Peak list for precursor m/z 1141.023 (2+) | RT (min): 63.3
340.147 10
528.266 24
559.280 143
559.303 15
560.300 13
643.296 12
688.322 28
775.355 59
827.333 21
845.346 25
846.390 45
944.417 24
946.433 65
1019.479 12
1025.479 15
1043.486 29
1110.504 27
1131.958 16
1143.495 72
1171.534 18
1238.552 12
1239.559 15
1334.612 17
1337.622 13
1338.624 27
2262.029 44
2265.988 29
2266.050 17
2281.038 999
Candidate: EDLAVDSDVVQYTASEPDTAR [very strong, 99%]
Modifications: none | Molecular formula: C95H149N25O40 | Monoisotopic mass: 2280.0394 Da | Explained intensity: 83% | Bonds covered: 11 of 20 | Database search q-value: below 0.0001 | From protein: Cadherin domain-containing protein (A0A8C9ZDM0) | Residues: 373-393 | Residues whose order the peaks leave open: E1-V5, S7-D8, P17-R21
Fragment annotation: 340.147 is b3-H2O | 528.266 is b5 | 559.280 is y5 | 643.296 is b6 | 688.322 is y6 | 775.355 is y7 | 827.333 is b8-H2O | 845.346 is b8 | 846.390 is y8 | 944.417 is b9 | 1025.479 is b10-H2O | 1043.486 is b10 | 1110.504 is y10 | 1171.534 is b11 | 1238.552 is y11 | 1239.559 is y11 iso1 | 1334.612 is b12 | 1337.622 is y12 | 2281.038 is precursor

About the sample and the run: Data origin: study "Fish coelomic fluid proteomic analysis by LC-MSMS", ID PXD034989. Proteolysis: trypsin. The mass spectrometer used for acquisition was timsTOF Pro.